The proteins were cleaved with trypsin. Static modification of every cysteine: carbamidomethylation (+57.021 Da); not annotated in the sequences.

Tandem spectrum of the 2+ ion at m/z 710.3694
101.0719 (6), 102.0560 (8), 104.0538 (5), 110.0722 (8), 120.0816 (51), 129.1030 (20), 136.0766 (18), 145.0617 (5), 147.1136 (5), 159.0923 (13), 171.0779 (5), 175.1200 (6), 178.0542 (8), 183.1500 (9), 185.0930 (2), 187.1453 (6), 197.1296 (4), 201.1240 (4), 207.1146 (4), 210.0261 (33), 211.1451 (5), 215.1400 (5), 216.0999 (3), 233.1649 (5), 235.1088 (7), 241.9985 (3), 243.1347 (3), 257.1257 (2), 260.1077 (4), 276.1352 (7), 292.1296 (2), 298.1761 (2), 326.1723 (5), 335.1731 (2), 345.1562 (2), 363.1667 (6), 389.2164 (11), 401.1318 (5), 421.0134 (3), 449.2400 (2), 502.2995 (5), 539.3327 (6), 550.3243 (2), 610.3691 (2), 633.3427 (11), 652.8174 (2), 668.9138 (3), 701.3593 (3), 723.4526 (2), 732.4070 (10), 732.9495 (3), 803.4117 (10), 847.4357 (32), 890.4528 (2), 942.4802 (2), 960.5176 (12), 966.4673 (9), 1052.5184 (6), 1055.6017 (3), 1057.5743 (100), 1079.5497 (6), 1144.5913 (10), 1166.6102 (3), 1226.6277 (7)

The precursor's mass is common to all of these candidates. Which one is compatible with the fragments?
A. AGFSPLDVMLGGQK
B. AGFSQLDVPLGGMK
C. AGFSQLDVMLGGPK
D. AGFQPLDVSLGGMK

The answer is A, AGFSPLDVMLGGQK. The counts of b and y ions that match are 11 for A, 6 for B, 5 for C and 4 for D.

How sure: 0.99
Interpreted peaks:
m/z 101.0719: a2
m/z 104.0538: immonium M
m/z 120.0816: immonium F
m/z 129.1030: y1-H2O
m/z 147.1136: y1
m/z 183.1500: int PL-CO
m/z 185.0930: int SP
m/z 207.1146: int FS-CO
m/z 211.1451: int PL
m/z 235.1088: int FS
m/z 276.1352: b3
m/z 292.1296: int GFS
m/z 298.1761: int SPL
m/z 326.1723: int PLD
m/z 335.1731: a4
m/z 345.1562: b4-H2O
m/z 363.1667: b4
m/z 389.2164: y4
m/z 502.2995: y5
m/z 633.3427: y6
m/z 701.3593: precursor-H2O 2+
m/z 732.4070: y7
m/z 847.4357: y8
m/z 960.5176: y9
m/z 1057.5743: y10
m/z 1144.5913: y11